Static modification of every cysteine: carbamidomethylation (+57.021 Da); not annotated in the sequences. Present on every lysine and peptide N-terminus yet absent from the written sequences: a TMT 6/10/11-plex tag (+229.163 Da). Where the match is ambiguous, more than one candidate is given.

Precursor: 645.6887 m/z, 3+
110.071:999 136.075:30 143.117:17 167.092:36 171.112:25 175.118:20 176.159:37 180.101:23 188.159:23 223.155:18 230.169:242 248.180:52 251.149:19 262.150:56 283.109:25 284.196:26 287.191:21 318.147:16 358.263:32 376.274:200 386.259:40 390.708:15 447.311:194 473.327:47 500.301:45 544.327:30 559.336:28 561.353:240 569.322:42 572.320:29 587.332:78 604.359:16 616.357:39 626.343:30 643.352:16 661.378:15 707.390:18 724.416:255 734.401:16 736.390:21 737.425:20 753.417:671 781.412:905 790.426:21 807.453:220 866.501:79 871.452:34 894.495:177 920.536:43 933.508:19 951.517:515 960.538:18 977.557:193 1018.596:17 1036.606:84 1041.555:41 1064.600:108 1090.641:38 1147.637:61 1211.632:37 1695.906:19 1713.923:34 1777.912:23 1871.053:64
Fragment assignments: 376.274 = y1+ +K, 447.311 = y2+ +A, 561.353 = y3+ +N, 724.416 = y4+ +Y, 871.452 = y5+ +M[Oxidation], 1041.555 = y7+ +GL, 287.191 = b1+ +G, 386.259 = b2+ +V, 500.301 = b3+ +N, 587.332 = b4+ +S, 781.412 = b6+ +GH, 894.495 = b7+ +L, 951.517 = b8+ +G, 1064.600 = b9+ +L, 1211.632 = b10+ +M[Oxidation], 544.327 = y3-NH3+, 707.390 = y4-NH3+, 807.453 = y5-CH4SO+, 920.536 = y6-CH4SO+, 977.557 = y7-CH4SO+, 1090.641 = y8-CH4SO+, 569.322 = b4-H2O+, 626.343 = b5-H2O+, 933.508 = b8-H2O+, 1147.637 = b10-CH4SO+, 358.263 = a2+, 559.336 = a4+, 753.417 = a6+, 866.501 = a7+, 1036.606 = a9+, 143.117 = internal LG-CO, 171.112 = internal LG, 223.155 = internal HL-CO, 251.149 = internal HL, 284.196 = internal LGL, 318.147 = internal GLM[Oxidation], 110.071 = imm H, 136.075 = imm Y, 230.169 = intact tag
Plausible peptides:
1) GVNSGHLGLM[Oxidation]YNAK: 0.99
Formula: C79[13C]8H141N21[15N]2O24S; Calculated monoisotopic mass: 1934.0450 Da; Precursor mass error: -0.4 ppm; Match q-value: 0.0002; Protein: 3-keto-disaccharide hydrolase domain-containing protein (NEMVEDRAFT_v1g246689, A7SQ30); Taxon: Nematostella vectensis; Residues whose order the peaks leave open: G5-H6

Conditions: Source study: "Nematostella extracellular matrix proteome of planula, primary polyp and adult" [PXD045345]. Species sampled: Nematostella vectensis. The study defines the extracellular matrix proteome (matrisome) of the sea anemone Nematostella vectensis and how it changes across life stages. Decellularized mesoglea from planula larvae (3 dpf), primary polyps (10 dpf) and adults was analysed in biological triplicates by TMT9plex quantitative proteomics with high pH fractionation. enzyme=trypsin. MS/MS acquired on Q Exactive.